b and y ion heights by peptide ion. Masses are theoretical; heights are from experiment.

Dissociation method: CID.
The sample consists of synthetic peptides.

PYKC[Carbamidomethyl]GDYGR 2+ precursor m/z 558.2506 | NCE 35
<peaks>
mass_to_charge=175.119 | intensity=2.0 | annotation=y1;
mass_to_charge=232.140 | intensity=3.0 | annotation=y2;
mass_to_charge=261.123 | intensity=21.0 | annotation=b2;
mass_to_charge=364.145 | intensity=2.0 | annotation=y6^2+;
mass_to_charge=389.218 | intensity=13.0 | annotation=b3;
mass_to_charge=395.204 | intensity=85.0 | annotation=y3;
mass_to_charge=428.193 | intensity=54.0 | annotation=y7^2+;
mass_to_charge=442.684 | intensity=2.0 | annotation=b7^2+;
mass_to_charge=471.195 | intensity=2.0 | annotation=b8^2+;
mass_to_charge=510.231 | intensity=48.0 | annotation=y4;
mass_to_charge=549.249 | intensity=89.0 | annotation=b4;
mass_to_charge=567.252 | intensity=24.0 | annotation=y5;
mass_to_charge=606.270 | intensity=2.0 | annotation=b5;
mass_to_charge=721.297 | intensity=56.0 | annotation=b6;
mass_to_charge=727.283 | intensity=100.0 | annotation=y6;
mass_to_charge=855.378 | intensity=66.0 | annotation=y7;
mass_to_charge=884.361 | intensity=2.0 | annotation=b7;
mass_to_charge=941.382 | intensity=3.0 | annotation=b8;
mass_to_charge=1018.441 | intensity=8.0 | annotation=y8
</peaks>

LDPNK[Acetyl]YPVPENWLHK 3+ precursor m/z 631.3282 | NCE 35
<peaks>
mass_to_charge=229.118 | intensity=4.3 | annotation=b2;
mass_to_charge=435.721 | intensity=13.0 | annotation=b7^2+;
mass_to_charge=462.240 | intensity=21.7 | annotation=y7^2+;
mass_to_charge=610.320 | intensity=8.7 | annotation=b5;
mass_to_charge=641.833 | intensity=8.7 | annotation=y10^2+;
mass_to_charge=773.383 | intensity=13.0 | annotation=b6;
mass_to_charge=832.433 | intensity=100.0 | annotation=y13^2+;
mass_to_charge=923.473 | intensity=30.4 | annotation=y7;
mass_to_charge=969.504 | intensity=8.7 | annotation=b8
</peaks>

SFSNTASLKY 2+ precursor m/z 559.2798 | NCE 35
<peaks>
mass_to_charge=182.081 | intensity=22.0 | annotation=y1;
mass_to_charge=235.108 | intensity=30.0 | annotation=b2;
mass_to_charge=310.176 | intensity=40.0 | annotation=y2;
mass_to_charge=322.140 | intensity=5.0 | annotation=b3;
mass_to_charge=423.260 | intensity=10.0 | annotation=y3;
mass_to_charge=436.183 | intensity=3.0 | annotation=b4;
mass_to_charge=442.230 | intensity=5.0 | annotation=y8^2+;
mass_to_charge=468.743 | intensity=29.0 | annotation=b9^2+;
mass_to_charge=510.292 | intensity=24.0 | annotation=y4;
mass_to_charge=515.764 | intensity=4.0 | annotation=y9^2+;
mass_to_charge=537.230 | intensity=11.0 | annotation=b5;
mass_to_charge=581.329 | intensity=16.0 | annotation=y5;
mass_to_charge=608.267 | intensity=11.0 | annotation=b6;
mass_to_charge=682.377 | intensity=11.0 | annotation=y6;
mass_to_charge=695.299 | intensity=3.0 | annotation=b7;
mass_to_charge=796.420 | intensity=12.0 | annotation=y7;
mass_to_charge=808.384 | intensity=31.0 | annotation=b8;
mass_to_charge=883.452 | intensity=100.0 | annotation=y8;
mass_to_charge=936.479 | intensity=56.0 | annotation=b9
</peaks>

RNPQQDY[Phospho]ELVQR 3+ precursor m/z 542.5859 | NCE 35
<peaks>
mass_to_charge=175.119 | intensity=15.0 | annotation=y1;
mass_to_charge=201.627 | intensity=3.0 | annotation=y3^2+;
mass_to_charge=248.635 | intensity=5.0 | annotation=b4^2+;
mass_to_charge=258.169 | intensity=6.0 | annotation=y4^2+;
mass_to_charge=271.151 | intensity=22.0 | annotation=b2;
mass_to_charge=303.178 | intensity=54.0 | annotation=y2;
mass_to_charge=312.664 | intensity=23.0 | annotation=b5^2+;
mass_to_charge=322.690 | intensity=6.0 | annotation=y5^2+;
mass_to_charge=368.204 | intensity=4.0 | annotation=b3;
mass_to_charge=370.178 | intensity=9.0 | annotation=b6^2+;
mass_to_charge=402.246 | intensity=94.0 | annotation=y3;
mass_to_charge=444.205 | intensity=9.0 | annotation=y6^2+;
mass_to_charge=491.693 | intensity=58.0 | annotation=b7^2+;
mass_to_charge=496.263 | intensity=41.0 | annotation=b4;
mass_to_charge=501.718 | intensity=35.0 | annotation=y7^2+;
mass_to_charge=515.330 | intensity=55.0 | annotation=y4;
mass_to_charge=556.214 | intensity=39.0 | annotation=b8^2+;
mass_to_charge=565.748 | intensity=31.0 | annotation=y8^2+;
mass_to_charge=612.756 | intensity=100.0 | annotation=b9^2+;
mass_to_charge=624.321 | intensity=25.0 | annotation=b5;
mass_to_charge=629.777 | intensity=2.0 | annotation=y9^2+;
mass_to_charge=644.373 | intensity=36.0 | annotation=y5;
mass_to_charge=662.290 | intensity=86.0 | annotation=b10^2+;
mass_to_charge=678.303 | intensity=29.0 | annotation=y10^2+;
mass_to_charge=726.319 | intensity=48.0 | annotation=b11^2+;
mass_to_charge=735.325 | intensity=1.0 | annotation=y11^2+;
mass_to_charge=739.348 | intensity=8.0 | annotation=b6;
mass_to_charge=887.402 | intensity=18.0 | annotation=y6;
mass_to_charge=982.378 | intensity=4.0 | annotation=b7;
mass_to_charge=1002.429 | intensity=11.0 | annotation=y7;
mass_to_charge=1111.420 | intensity=14.0 | annotation=b8;
mass_to_charge=1224.505 | intensity=4.0 | annotation=b9
</peaks>

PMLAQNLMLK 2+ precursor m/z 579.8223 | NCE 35
<peaks>
mass_to_charge=229.101 | intensity=36.7 | annotation=b2;
mass_to_charge=260.197 | intensity=16.7 | annotation=y2;
mass_to_charge=342.185 | intensity=20.0 | annotation=b3;
mass_to_charge=373.715 | intensity=6.7 | annotation=y6^2+;
mass_to_charge=391.237 | intensity=23.3 | annotation=y3;
mass_to_charge=409.234 | intensity=6.7 | annotation=y7^2+;
mass_to_charge=413.222 | intensity=13.3 | annotation=b4;
mass_to_charge=465.776 | intensity=20.0 | annotation=y8^2+;
mass_to_charge=504.321 | intensity=33.3 | annotation=y4;
mass_to_charge=531.296 | intensity=23.3 | annotation=y9^2+;
mass_to_charge=541.280 | intensity=26.7 | annotation=b5;
mass_to_charge=618.364 | intensity=16.7 | annotation=y5;
mass_to_charge=655.323 | intensity=10.0 | annotation=b6;
mass_to_charge=746.423 | intensity=33.3 | annotation=y6;
mass_to_charge=768.407 | intensity=13.3 | annotation=b7;
mass_to_charge=817.460 | intensity=70.0 | annotation=y7;
mass_to_charge=899.448 | intensity=23.3 | annotation=b8;
mass_to_charge=930.544 | intensity=100.0 | annotation=y8;
mass_to_charge=1012.532 | intensity=46.7 | annotation=b9;
mass_to_charge=1061.585 | intensity=10.0 | annotation=y9
</peaks>